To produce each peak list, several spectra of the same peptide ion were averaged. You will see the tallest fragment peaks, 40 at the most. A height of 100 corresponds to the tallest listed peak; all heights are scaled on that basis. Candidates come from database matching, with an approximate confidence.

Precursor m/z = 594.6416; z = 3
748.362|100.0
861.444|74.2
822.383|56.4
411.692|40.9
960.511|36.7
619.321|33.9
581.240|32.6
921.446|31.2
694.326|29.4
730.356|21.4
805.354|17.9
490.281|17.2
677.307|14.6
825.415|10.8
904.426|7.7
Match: C(cam)PSHVLQVIEEELTK
Certainty: 0.99
PTMs: carbamidomethylation on C1; Monoisotopic mass: 1780.9029 Da
Peak identities: 411.69 b7^2 | 490.28 y4 | 581.24 b5 | 619.32 y5 | 694.33 b6 | 730.36 y6-H2O | 748.36 y6 | 805.35 b7-NH3 | 822.38 b7 | 861.44 y7 | 904.43 b8-NH3 | 921.45 b8 | 960.51 y8

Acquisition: The sample originates from Zea mays. Fragmentation used: CID.